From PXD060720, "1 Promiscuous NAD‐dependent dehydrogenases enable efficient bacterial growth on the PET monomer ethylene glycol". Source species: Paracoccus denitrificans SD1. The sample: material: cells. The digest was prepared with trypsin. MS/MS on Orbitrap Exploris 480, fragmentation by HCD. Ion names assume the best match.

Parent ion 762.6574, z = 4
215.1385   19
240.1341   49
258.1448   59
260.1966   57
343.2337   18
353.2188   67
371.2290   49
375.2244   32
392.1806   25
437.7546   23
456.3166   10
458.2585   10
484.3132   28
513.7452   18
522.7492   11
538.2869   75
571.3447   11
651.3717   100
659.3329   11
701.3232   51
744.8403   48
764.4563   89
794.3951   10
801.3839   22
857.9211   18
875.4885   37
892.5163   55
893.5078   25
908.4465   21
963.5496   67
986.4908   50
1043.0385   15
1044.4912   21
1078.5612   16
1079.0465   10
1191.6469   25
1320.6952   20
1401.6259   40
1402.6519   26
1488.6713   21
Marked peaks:
260.20  y2
375.22  y3
538.29  y4
651.37  y5
764.46  y6
892.52  y7
963.55  y8
1320.70  y11
258.14  b3
371.23  b4
484.31  b5
571.34  b6
986.49  b18²⁺
1043.04  b19²⁺
1078.56  b20²⁺
875.49  y7-NH3
437.75  y7-H2O²⁺
240.13  b3-H2O
353.22  b4-H2O
343.23  a4
456.32  a5
215.14  int TL
392.18  int DIY
Candidate: GVTLISPPPHHDIYSIEDLAQLIYDLK (confidence 99%)
Modified residues: none; Molecular formula: C141H219N33O42; Calculated monoisotopic mass: 3046.6015 Da; Mass error: -0.3 ppm; Bond coverage: 13 of 26; Organism: Paracoccus denitrificans; Precursor neutral mass: 3046.600 Da